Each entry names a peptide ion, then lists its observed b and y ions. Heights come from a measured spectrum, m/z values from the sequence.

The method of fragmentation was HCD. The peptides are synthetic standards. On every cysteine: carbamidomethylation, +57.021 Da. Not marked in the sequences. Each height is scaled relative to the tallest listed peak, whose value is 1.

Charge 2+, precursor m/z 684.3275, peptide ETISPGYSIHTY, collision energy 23
```
231.098 0.12 [b2]
283.129 0.02 [y2]
344.182 0.10 [b3]
420.188 0.07 [y3]
431.214 0.21 [b4]
469.224 0.46 [y8^2+]
512.740 0.21 [y9^2+]
533.272 0.02 [y4]
569.282 0.04 [y10^2+]
620.304 0.15 [y5]
748.351 0.02 [b7]
783.367 0.03 [y6]
840.389 0.08 [y7]
937.441 1.00 [y8]
1024.473 0.42 [y9]
1137.557 0.11 [y10]
```

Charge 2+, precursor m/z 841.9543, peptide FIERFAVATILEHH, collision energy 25
```
156.077 0.93 [y1]
293.136 0.38 [y2]
422.178 0.12 [y3]
518.285 0.03 [b9^2+]
535.262 0.17 [y4]
546.303 0.05 [b4]
574.827 0.03 [b10^2+]
647.357 0.11 [y11^2+]
648.346 0.05 [y5]
749.394 0.04 [y6]
764.409 1.00 [b6]
820.431 0.17 [y7]
863.477 0.07 [b7]
1035.562 0.08 [b9]
1148.646 0.15 [b10]
1261.730 0.19 [b11]
1390.773 0.63 [b12]
1527.832 0.36 [b13]
```

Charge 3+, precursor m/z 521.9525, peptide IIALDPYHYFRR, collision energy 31
```
175.119 0.04 [y1]
227.175 0.12 [b2]
298.213 0.02 [b3]
389.709 0.02 [y5^2+]
519.767 1.00 [y7^2+]
577.281 0.05 [y8^2+]
633.823 0.09 [y9^2+]
669.341 0.92 [y10^2+]
725.883 0.20 [y11^2+]
```

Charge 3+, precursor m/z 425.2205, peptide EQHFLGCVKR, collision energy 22
```
258.108 0.08 [b2]
310.171 0.17 [y5^2+]
366.713 0.25 [y6^2+]
402.282 0.08 [y3]
440.247 0.50 [y7^2+]
508.777 1.00 [y8^2+]
619.334 0.17 [y5]
```

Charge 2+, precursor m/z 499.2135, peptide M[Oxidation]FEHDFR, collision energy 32
```
175.119 0.14 [y1]
287.640 0.15 [y4^2+]
295.111 0.12 [b2]
322.187 1.00 [y2]
352.162 0.06 [y5^2+]
424.154 0.09 [b3]
425.696 0.10 [y6^2+]
437.214 0.17 [y3]
561.213 0.02 [b4]
574.273 0.39 [y4]
676.240 0.14 [b5]
703.316 0.47 [y5]
850.384 0.17 [y6]
```

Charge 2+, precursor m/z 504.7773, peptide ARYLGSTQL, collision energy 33
```
132.102 0.47 [y1]
228.146 0.16 [b2]
260.160 0.14 [y2]
281.161 0.06 [b5^2+]
361.208 0.08 [y3]
375.201 0.03 [b7^2+]
391.209 0.15 [b3]
504.293 0.54 [b4]
561.314 1.00 [b5]
618.346 0.05 [y6]
648.346 0.99 [b6]
749.394 0.74 [b7]
877.453 0.62 [b8]
```

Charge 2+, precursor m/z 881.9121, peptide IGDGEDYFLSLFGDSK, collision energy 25
```
147.113 0.05 [y1]
171.113 0.08 [b2]
234.145 0.29 [y2]
286.140 0.16 [b3]
343.161 0.07 [b4]
349.172 0.08 [y3]
406.193 0.47 [y4]
472.204 0.23 [b5]
553.262 0.55 [y5]
587.231 0.29 [b6]
666.346 0.33 [y6]
739.346 0.03 [y13^2+]
750.294 0.20 [b7]
753.378 1.00 [y7]
796.859 0.09 [y14^2+]
825.370 0.30 [y15^2+]
866.462 0.73 [y8]
897.362 0.31 [b8]
1010.447 0.23 [b9]
1013.530 0.98 [y9]
1097.479 0.09 [b10]
1176.594 0.59 [y10]
1210.563 0.07 [b11]
1291.620 0.70 [y11]
1357.631 0.08 [b12]
1420.663 0.11 [y12]
1477.685 0.21 [y13]
1529.679 0.13 [b14]
1592.712 0.09 [y14]
1616.712 0.01 [b15]
1649.733 0.18 [y15]
```

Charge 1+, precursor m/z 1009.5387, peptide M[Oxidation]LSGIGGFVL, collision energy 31
```
261.127 0.98 [b2]
348.159 0.31 [b3]
405.180 1.00 [b4]
518.264 0.40 [b5]
632.307 0.20 [b7]
749.419 0.14 [y8]
779.376 0.35 [b8]
878.444 0.18 [b9]
```

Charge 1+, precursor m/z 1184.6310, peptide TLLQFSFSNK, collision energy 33
```
215.139 0.64 [b2]
261.156 0.16 [y2]
328.223 0.36 [b3]
348.188 0.34 [y3]
456.282 0.42 [b4]
495.256 0.59 [y4]
582.288 1.00 [y5]
603.350 0.30 [b5]
690.382 0.09 [b6]
729.357 0.93 [y6]
837.451 0.08 [b7]
857.415 0.37 [y7]
970.499 0.36 [y8]
```

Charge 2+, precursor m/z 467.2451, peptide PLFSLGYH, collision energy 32
```
156.077 1.00 [y1]
211.144 0.49 [b2]
245.126 0.04 [y4^2+]
319.140 0.24 [y2]
358.213 0.06 [b3]
376.162 0.30 [y3]
445.245 0.03 [b4]
489.246 0.18 [y4]
576.278 0.32 [y5]
723.346 0.60 [y6]
836.430 0.25 [y7]
```

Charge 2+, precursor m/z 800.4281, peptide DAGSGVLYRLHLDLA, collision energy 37
```
187.071 1.00 [b2]
203.139 0.23 [y2]
244.093 0.65 [b3]
318.166 0.03 [y3]
331.125 0.15 [b4]
388.146 0.38 [b5]
431.250 0.02 [y4]
460.235 0.07 [b9^2+]
487.215 0.24 [b6]
557.324 0.02 [y9^2+]
568.309 0.15 [y5]
585.307 0.23 [b11^2+]
600.299 0.07 [b7]
635.369 0.19 [y11^2+]
641.849 0.18 [b12^2+]
699.362 0.41 [b13^2+]
707.396 0.03 [y13^2+]
755.904 0.02 [b14^2+]
763.362 0.02 [b8]
837.494 0.17 [y7]
919.463 0.33 [b9]
1000.557 0.41 [y8]
1032.547 0.36 [b10]
1113.641 0.61 [y9]
1169.606 0.21 [b11]
1212.710 0.17 [y10]
1269.731 0.34 [y11]
1282.690 0.03 [b12]
1356.763 0.11 [y12]
1397.717 0.04 [b13]
1413.785 0.16 [y13]
```

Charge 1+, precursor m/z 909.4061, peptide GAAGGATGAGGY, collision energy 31
```
129.066 0.03 [b2]
182.081 0.10 [y1]
200.103 0.06 [b3]
239.103 0.10 [y2]
257.124 0.17 [b4]
296.124 0.20 [y3]
314.146 0.24 [b5]
367.161 0.23 [y4]
385.183 0.29 [b6]
424.183 0.26 [y5]
486.231 0.28 [b7]
525.230 1.00 [y6]
543.252 0.21 [b8]
596.267 0.59 [y7]
614.289 0.18 [b9]
653.289 0.23 [y8]
671.311 0.08 [b10]
710.310 0.19 [y9]
728.332 0.06 [b11]
781.348 0.06 [y10]
```